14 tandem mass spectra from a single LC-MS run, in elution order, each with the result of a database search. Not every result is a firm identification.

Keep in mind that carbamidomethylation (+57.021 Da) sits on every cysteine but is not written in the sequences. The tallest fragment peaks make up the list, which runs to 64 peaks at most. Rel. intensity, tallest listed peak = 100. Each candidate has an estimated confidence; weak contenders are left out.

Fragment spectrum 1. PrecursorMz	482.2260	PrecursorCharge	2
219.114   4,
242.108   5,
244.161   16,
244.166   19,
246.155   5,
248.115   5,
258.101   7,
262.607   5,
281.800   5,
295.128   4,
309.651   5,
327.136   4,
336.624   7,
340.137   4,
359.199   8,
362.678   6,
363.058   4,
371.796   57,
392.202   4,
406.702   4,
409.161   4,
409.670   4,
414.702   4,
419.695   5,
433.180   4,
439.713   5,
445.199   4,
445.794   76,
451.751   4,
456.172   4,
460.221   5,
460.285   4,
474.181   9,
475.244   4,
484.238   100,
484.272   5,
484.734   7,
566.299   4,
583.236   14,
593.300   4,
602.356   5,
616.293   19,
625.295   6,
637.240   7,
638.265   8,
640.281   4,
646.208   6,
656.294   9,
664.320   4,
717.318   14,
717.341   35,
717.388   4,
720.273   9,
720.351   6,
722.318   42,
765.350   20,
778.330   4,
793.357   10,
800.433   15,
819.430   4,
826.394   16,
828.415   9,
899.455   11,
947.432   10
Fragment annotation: y2 +PK at 244.17, y3 +D at 359.20, y6 +GEA at 616.29, y7 +T at 717.34, b7 at 720.27, a2 at 219.11
Candidate sequences:
#1 M[+15.9949]VTGEADPK, fairly high
Elemental formula: C39H66N10O16S | Protein: NADH-quinone oxidoreductase subunit F (nuoF, A0A0H3C9B9) | Position in protein: 369-377 | Residues whose order the peaks leave open: M1-V2, G4-A6, P8-K9

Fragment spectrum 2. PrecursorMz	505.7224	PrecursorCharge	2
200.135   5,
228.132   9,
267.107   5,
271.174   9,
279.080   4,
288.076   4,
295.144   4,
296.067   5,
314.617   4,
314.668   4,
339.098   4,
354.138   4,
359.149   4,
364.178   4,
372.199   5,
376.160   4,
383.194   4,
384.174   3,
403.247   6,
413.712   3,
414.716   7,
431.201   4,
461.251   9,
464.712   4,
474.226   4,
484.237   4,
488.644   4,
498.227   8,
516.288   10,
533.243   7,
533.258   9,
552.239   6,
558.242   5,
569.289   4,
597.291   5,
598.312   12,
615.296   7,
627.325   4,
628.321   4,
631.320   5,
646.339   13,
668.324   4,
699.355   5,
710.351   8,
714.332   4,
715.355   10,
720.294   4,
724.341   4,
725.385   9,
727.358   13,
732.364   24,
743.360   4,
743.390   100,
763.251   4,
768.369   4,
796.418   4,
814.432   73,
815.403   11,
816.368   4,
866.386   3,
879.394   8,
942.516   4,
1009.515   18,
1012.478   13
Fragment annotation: y4 at 516.29, y5 +D at 631.32, y6 +T at 732.36, y7 +M[+15.9949] at 879.39, b2 +MM[+15.9949] at 279.08, y2-NH3 at 271.17, y7-CH4SO at 815.40, y7-H2O²⁺ at 431.20
Candidate sequences:
#1 MM[+15.9949]TDNNIR, medium
#2 M[+15.9949]MTDNNIR, very low
The fragments leave the site open.
Protein: Thiol:disulfide interchange protein dsbA (CCNA_00379, A0A0H3C562) | Position in protein: 163-170

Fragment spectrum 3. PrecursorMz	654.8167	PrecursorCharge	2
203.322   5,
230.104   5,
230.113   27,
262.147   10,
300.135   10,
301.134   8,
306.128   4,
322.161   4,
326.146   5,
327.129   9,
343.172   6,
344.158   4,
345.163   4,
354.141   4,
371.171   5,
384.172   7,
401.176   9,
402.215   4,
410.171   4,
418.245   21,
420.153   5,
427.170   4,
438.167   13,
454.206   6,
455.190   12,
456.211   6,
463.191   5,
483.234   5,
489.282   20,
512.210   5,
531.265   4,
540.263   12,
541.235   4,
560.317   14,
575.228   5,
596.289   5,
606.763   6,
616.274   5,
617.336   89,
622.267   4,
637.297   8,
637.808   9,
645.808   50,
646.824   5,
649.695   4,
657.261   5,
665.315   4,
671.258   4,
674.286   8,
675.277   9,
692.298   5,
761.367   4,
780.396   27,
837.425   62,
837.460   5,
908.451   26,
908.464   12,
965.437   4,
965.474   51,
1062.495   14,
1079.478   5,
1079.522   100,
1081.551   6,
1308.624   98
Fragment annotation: y2 +SR at 262.15, y4 +GV at 418.25, y5 +A at 489.28, y6 +A at 560.32, y7 +G at 617.34, y8 +Y at 780.40, y9 +G at 837.43, y10 +A at 908.46, y11 +G at 965.47, y12 +N at 1079.52, y12²⁺ at 540.26, b2 +TQ at 230.11, b3 +N at 344.16, b4 +G at 401.18, b7 +AGY at 692.30, y12-NH3 at 1062.50, y12-H2O²⁺ at 531.27, b3-H2O at 326.15, b3-NH3 at 327.13, b5-H2O at 454.21, b5-NH3 at 455.19, b6-NH3 at 512.21, b7-H2O at 674.29, b7-NH3 at 675.28, parent-H2O²⁺ at 645.81, parent at 1308.62
Candidate sequences:
#1 TQNGAGYGAAGVSR, high
Elemental formula: C53H85N19O20 | Protein: Carboxypeptidase Q (CCNA_02627, A0A0H3CB13) | Position in protein: 160-173 | Residues whose order the peaks leave open: T1-Q2, G11-V12, S13-R14

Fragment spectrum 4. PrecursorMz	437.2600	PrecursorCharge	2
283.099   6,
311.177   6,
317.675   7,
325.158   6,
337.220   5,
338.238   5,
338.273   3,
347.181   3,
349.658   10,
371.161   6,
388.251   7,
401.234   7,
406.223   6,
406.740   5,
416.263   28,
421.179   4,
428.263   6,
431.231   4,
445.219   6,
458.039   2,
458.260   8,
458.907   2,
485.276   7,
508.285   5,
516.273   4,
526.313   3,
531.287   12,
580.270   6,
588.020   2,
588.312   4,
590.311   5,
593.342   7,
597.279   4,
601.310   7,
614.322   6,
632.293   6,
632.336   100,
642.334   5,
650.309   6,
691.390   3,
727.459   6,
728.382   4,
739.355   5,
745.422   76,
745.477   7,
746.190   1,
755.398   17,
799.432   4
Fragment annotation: y3 +QIR at 416.26, y4 +D at 531.29, y5 +T at 632.34, y6 +L at 745.42, b4 at 458.26, y5-H2O at 614.32, y6-NH3 at 728.38, parent-H2O²⁺ at 428.26
Candidate sequences:
#1 KLTDQIR, high
Elemental formula: C37H68N12O12 | Protein: Flagellar biosynthesis protein FlhA (flhA, Q03845) | Position in protein: 388-394 | Residues whose order the peaks leave open: Q5-R7

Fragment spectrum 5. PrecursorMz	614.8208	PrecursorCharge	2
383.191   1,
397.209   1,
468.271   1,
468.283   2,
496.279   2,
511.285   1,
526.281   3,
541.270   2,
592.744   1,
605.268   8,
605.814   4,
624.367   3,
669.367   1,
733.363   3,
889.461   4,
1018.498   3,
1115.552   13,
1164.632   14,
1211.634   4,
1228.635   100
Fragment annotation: y5 at 605.27, y6 +K at 733.36, y8 +GV at 889.46, y9 +E at 1018.50, y10 +P at 1115.55, b4 at 397.21, b5 +V at 496.28, b6 +K at 624.37, y5-CH4SO at 541.27, y6-CH4SO at 669.37, a5 at 468.28, parent-H2O²⁺ at 605.81, parent at 1228.64, int. PEGV at 383.19, int. PEGVK at 511.29
Candidate sequences:
#1 LPEGVKPAM[+15.9949]DR, high
Elemental formula: C52H89N15O17S | Protein: Large ribosomal subunit protein bL25 (rplY, B8GZU9) | Position in protein: 165-175 | Residues whose order the peaks leave open: P7-R11

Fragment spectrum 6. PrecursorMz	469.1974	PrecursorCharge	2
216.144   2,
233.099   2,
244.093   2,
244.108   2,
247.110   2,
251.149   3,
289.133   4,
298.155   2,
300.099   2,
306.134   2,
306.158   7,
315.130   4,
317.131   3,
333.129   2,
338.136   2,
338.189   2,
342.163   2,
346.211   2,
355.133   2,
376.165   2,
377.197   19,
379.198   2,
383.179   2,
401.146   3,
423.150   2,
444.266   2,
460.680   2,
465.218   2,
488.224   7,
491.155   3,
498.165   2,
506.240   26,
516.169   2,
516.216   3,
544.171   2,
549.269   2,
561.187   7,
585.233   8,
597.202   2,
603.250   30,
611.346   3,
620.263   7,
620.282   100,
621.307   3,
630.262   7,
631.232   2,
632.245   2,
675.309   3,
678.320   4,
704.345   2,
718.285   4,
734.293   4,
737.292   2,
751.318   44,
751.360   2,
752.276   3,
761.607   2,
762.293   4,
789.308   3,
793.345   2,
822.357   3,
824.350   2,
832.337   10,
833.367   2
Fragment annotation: y2 +MR at 306.16, y3 +A at 377.20, y4 +E at 506.24, y5 +N at 620.28, y6 +M at 751.32, y6²⁺ at 376.17, y7 +A at 822.36, b5 at 561.19, b6 +A at 632.25, y2-NH3 at 289.13, y4-H2O at 488.22, y5-NH3 at 603.25, y6-NH3 at 734.29, b3-H2O at 300.10, b5-NH3 at 544.17, parent-NH3²⁺ at 460.68, int. NE at 244.09, int. NEA at 315.13
Candidate sequences:
#1 DAMNEAMR, high
Elemental formula: C35H60N12O14S2 | Protein: Tryptophan synthase beta chain (trpB, P12290) | Position in protein: 180-187 | Residues whose order the peaks leave open: M7-R8

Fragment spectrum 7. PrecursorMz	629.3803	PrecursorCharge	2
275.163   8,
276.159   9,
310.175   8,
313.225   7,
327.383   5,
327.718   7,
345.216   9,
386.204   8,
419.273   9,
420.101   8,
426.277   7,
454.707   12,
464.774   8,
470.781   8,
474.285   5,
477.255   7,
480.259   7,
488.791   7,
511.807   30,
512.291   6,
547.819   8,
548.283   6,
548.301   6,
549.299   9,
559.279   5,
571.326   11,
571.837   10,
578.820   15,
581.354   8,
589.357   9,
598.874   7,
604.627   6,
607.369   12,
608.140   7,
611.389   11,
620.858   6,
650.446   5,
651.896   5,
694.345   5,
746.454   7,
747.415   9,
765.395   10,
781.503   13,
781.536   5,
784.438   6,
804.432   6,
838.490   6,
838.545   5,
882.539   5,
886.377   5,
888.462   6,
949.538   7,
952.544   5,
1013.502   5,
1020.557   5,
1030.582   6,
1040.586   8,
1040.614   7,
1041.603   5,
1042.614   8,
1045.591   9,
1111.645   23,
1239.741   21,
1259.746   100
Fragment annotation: y6 at 548.30, y10 at 1045.59, b5 at 611.39, b7 +VA at 781.50, b8 +T at 882.54, b10 +TG at 1040.61, b11 +A at 1111.65, y11-NH3²⁺ at 571.33, b10-H2O²⁺ at 511.81, b10-NH3²⁺ at 512.29, b11-NH3²⁺ at 547.82, parent-NH3²⁺ at 620.86
Candidate sequences:
#1 VIREIVATTGAK, high
Elemental formula: C55H100N16O17 | Protein: Polyribonucleotide nucleotidyltransferase (pnp, B8GWZ0) | Position in protein: 577-588 | Residues whose order the peaks leave open: V1-I2, R3-I5, T9-G10

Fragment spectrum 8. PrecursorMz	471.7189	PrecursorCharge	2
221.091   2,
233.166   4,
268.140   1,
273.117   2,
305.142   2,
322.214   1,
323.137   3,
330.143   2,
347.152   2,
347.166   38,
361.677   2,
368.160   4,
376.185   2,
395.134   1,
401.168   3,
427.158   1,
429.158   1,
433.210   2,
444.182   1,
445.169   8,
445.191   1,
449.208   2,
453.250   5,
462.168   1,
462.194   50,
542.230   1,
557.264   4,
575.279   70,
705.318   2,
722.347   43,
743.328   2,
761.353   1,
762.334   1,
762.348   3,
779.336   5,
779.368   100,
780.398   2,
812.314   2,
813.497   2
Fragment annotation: y3 +GDR at 347.17, y4 +D at 462.19, y5 +L at 575.28, y6 +F at 722.35, y6²⁺ at 361.68, y7 +G at 779.37, b2 +YG at 221.09, b3 +F at 368.16, y2-NH3 at 273.12, y3-NH3 at 330.14, y4-H2O at 444.18, y4-NH3 at 445.17, y5-H2O at 557.26, y6-NH3 at 705.32, y7-H2O at 761.35, y7-NH3 at 762.35, int. FLD at 376.19, int. LDGD at 401.17, int. GFLD at 433.21
Candidate sequences:
#1 YGFLDGDR, high
Elemental formula: C42H59N11O14 | Protein: Acylamino-acid-releasing enzyme (CCNA_02065, A0A0H3C9P9) | Position in protein: 543-550 | Residues whose order the peaks leave open: G6-R8

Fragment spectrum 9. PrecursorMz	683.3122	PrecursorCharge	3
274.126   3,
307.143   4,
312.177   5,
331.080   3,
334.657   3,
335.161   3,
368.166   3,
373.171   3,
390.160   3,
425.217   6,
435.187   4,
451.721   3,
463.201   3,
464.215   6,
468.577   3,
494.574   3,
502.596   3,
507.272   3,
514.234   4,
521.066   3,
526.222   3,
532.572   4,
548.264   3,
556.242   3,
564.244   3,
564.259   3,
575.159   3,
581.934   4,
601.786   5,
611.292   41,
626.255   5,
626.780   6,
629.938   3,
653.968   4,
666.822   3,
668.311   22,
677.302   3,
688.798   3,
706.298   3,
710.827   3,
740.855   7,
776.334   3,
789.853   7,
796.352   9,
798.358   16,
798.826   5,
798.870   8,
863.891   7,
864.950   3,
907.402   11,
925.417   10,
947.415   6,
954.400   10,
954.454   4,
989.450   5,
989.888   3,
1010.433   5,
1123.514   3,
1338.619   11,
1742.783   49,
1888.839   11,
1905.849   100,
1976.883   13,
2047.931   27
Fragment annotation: y2 +HR at 312.18, y4 +SD at 514.23, y5 +P at 611.29, y6 +G at 668.31, y6²⁺ at 334.66, y8 +EQ at 925.42, y8²⁺ at 463.20, y11 +HYI at 1338.62, y13²⁺ +AA at 740.86, y14²⁺ +D at 798.36, y15 +F at 1742.78, y16 +Y at 1905.85, y17 +A at 1976.88, b9 at 1010.43, b10 +I at 1123.51, b11²⁺ +E at 626.78, y8-H2O at 907.40, y14-NH3²⁺ at 789.85, y16-NH3 at 1888.84, parent-H2O³⁺ at 677.30, parent at 2047.93
Candidate sequences:
#1 AAYFDAAHYIEQGPSDHR, high
Elemental formula: C91H126N26O29 | Protein: 6-carboxy-5,6,7,8-tetrahydropterin synthase (CCNA_03260, A0A0H3CB73) | Position in protein: 10-27 | Residues whose order the peaks leave open: H8-Y9, S15-D16, H17-R18

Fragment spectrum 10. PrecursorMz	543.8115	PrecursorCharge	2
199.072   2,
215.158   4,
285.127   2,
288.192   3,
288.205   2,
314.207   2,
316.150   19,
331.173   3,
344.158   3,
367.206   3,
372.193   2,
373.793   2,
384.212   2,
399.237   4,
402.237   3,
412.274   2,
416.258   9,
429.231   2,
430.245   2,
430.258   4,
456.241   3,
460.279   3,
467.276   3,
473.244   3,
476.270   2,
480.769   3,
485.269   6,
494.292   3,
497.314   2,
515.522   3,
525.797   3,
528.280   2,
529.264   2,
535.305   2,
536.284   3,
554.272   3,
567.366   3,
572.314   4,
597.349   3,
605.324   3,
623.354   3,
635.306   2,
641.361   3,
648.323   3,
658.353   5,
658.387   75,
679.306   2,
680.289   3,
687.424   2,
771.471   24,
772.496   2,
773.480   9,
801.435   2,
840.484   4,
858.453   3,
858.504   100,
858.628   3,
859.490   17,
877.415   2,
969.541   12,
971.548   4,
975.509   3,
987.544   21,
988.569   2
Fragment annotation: y2 +IR at 288.21, y3 +Q at 416.26, y5 +LE at 658.39, y6 +L at 771.47, y7 +S at 858.50, y8 +E at 987.54, b3 +VES at 316.15, b4 +L at 429.23, y3-NH3 at 399.24, y4-NH3 at 528.28, y5-NH3 at 641.36, y7-H2O at 840.48, y8-H2O at 969.54, y8-H2O²⁺ at 485.27, int. SLL at 314.21
Candidate sequences:
#1 VESLLEQIR, high
Elemental formula: C47H83N13O16 | Protein: NAD-specific glutamate dehydrogenase GdhZ (gdhZ, A0A0H3C571) | Position in protein: 146-154 | Residues whose order the peaks leave open: L5-E6, I8-R9

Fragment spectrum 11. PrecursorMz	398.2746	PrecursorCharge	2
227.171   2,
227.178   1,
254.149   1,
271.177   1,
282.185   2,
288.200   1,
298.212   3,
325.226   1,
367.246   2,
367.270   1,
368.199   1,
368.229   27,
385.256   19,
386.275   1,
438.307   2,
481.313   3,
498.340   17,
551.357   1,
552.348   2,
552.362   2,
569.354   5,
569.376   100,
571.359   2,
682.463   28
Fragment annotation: y2 +LR at 288.20, y3 +P at 385.26, y4 +L at 498.34, y5 +A at 569.38, y6 +I at 682.46, b2 +II at 227.18, b3 +A at 298.21, y2-NH3 at 271.18, y3-H2O at 367.25, y3-NH3 at 368.23, y4-NH3 at 481.31, y5-NH3 at 552.35
Candidate sequences:
#1 IIALPLR, high
Elemental formula: C38H70N10O8 | Protein: Nitrogen assimilation regulatory protein ntrX (ntrX, A0A0H3C963) | Position in protein: 402-408 | Residues whose order the peaks leave open: L6-R7

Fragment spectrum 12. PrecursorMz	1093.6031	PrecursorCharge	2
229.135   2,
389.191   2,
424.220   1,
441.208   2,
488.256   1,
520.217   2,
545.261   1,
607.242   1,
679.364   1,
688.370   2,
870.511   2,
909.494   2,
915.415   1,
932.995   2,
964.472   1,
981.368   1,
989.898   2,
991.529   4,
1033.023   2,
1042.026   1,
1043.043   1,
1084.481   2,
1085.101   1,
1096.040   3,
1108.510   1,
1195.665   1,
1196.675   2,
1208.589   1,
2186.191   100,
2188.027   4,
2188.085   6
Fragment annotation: y8 at 870.51, y11 +PLD at 1195.67, b9 at 991.53, parent-NH3²⁺ at 1085.10, parent at 2186.19
Candidate sequences:
#1 HAQQSQVLVPLDSPGIEIVR, low

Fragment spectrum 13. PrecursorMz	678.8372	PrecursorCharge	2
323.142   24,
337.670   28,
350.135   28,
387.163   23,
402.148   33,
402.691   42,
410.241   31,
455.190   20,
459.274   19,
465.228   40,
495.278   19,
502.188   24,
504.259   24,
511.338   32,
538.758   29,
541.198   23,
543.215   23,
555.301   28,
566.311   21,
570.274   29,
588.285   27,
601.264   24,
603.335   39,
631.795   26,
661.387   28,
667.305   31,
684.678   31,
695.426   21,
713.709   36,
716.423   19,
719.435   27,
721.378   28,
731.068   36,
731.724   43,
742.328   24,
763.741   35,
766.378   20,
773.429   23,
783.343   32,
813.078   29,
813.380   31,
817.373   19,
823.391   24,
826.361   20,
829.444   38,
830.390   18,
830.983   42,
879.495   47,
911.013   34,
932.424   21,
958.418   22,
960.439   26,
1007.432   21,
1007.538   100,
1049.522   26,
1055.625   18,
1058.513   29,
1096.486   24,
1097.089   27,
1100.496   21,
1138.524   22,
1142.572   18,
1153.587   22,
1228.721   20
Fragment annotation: y5 at 603.34, y6 +L at 716.42, y7 +Y at 879.50, y8 +Q at 1007.54, b3 +DAY at 350.14, y8-H2O²⁺ at 495.28, y9-NH3 at 1153.59
Candidate sequences:
#1 DAYQYLVESIR, fairly high
Elemental formula: C61H93N15O20 | Protein: Ubiquinone/menaquinone biosynthesis C-methyltransferase UbiE (ubiE, B8GVY5) | Position in protein: 204-214 | Residues whose order the peaks leave open: D1-Y3, V7-R11

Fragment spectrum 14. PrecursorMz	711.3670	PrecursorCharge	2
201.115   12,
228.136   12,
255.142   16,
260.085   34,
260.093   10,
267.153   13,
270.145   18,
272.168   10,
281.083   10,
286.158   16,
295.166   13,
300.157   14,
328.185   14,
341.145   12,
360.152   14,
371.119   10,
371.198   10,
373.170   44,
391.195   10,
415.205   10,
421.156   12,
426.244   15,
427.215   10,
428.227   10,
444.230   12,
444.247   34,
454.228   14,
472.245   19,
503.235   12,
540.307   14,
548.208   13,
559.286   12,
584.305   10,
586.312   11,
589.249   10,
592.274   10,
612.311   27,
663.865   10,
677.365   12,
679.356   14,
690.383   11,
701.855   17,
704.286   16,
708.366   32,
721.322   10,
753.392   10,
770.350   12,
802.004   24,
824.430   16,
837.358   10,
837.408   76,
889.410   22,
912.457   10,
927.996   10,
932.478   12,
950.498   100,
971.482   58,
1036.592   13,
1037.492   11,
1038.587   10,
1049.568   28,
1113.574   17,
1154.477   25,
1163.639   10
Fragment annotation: y3 +ESR at 391.20, y6 +AVF at 708.37, y7 +E at 837.41, y8 +I at 950.50, y9 +V at 1049.57, b3 +GSD at 260.09, b4 +L at 373.17, b5 +V at 472.25, y8-H2O at 932.48, b5-H2O at 454.23, a5 at 444.25, int. EAV at 300.16, int. DLV at 328.19
Candidate sequences:
#1 GSDLVIEAVFESR, high
Elemental formula: C62H100N16O22 | Protein: Multifunctional fatty acid oxidation complex subunit alpha FadJ (CCNA_00074, A0A0H3C4F3) | Position in protein: 402-414 | Residues whose order the peaks leave open: G1-D3, A8-F10, E11-R13

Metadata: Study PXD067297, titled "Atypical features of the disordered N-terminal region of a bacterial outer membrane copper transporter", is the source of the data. Source species: Caulobacter vibrioides NA1000. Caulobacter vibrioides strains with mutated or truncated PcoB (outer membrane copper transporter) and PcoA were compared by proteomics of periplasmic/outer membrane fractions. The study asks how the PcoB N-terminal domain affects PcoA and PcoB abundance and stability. Recorded for this sample: strain: NA1000; medium: PYE. Protein digestion was performed with trypsin. The instrument was timsTOF Pro.